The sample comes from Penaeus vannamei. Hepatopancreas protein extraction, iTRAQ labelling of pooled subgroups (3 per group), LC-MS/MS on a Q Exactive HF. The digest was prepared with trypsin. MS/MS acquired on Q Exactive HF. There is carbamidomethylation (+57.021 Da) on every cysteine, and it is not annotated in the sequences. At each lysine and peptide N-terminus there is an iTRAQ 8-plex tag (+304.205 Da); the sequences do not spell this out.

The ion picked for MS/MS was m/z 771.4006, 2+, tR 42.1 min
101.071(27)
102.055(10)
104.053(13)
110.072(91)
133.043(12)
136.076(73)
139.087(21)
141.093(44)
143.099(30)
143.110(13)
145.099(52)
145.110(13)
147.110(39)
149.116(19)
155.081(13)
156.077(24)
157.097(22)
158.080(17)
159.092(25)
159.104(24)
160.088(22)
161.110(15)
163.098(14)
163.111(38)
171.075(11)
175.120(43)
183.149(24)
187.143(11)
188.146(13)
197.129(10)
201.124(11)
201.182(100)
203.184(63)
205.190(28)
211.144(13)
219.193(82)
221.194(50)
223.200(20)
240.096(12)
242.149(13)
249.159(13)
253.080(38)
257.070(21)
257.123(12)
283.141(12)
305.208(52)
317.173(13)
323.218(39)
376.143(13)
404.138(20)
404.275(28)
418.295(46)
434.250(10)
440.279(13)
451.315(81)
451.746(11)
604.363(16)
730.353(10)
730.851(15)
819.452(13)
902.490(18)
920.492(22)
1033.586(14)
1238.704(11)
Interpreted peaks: b1 418.295 | b3 604.363 | b5 819.452 | b6 920.492 | b7 1033.586 | b6-H2O 902.490 | Imm-Q 101.071 | Imm-E 102.055
Peptide call: LGESQTLQQFS - 30%; other - 70%
Measured neutral mass: 1540.787 Da